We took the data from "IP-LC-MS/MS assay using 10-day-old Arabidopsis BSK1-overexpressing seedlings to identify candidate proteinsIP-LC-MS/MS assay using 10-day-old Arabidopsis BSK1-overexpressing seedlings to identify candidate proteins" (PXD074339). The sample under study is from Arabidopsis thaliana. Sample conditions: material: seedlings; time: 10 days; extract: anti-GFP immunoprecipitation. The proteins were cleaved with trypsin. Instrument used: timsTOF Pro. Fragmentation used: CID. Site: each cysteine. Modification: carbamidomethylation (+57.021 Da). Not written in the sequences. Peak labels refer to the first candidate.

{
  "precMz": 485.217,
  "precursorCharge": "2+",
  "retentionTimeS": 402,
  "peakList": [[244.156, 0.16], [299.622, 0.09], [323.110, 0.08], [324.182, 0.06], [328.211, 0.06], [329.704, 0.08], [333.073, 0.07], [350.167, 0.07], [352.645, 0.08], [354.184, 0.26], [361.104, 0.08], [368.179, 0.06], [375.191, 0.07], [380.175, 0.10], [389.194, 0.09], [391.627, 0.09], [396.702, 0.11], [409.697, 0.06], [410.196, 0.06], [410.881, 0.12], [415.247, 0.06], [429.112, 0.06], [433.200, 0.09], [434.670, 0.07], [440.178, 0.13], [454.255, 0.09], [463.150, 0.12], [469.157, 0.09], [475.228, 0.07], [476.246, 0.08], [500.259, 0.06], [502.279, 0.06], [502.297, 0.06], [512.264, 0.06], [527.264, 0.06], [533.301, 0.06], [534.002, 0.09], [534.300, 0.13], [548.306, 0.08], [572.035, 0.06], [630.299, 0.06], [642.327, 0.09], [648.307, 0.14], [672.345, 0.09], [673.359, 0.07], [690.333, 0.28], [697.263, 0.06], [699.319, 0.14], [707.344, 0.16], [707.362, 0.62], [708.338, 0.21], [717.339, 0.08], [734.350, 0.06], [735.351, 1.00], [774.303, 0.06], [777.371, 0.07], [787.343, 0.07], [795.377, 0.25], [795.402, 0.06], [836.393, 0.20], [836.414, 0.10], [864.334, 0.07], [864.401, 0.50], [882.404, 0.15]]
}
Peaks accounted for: y6 708.338, y7 +S 795.377, y8 +S 882.404, b5 475.228, b7 +PY 735.351, b7²⁺ 368.179, b8 +E 864.401, y6-H2O 690.333, y7-H2O 777.371, y8-NH3²⁺ 433.200, b7-H2O 717.339
Best hit: SSSRGPYES, confident
PTMs: none; Molecular formula: C39H60N12O17; Theoretical neutral mass: 968.4199 Da; Matched intensity: 34%; Backbone bonds with an ion: 6 of 8; From protein: Hornerin (HRNR, Q86YZ3); Neutral mass: 968.419 Da; Residues whose order the peaks leave open: R4-G5, P6-Y7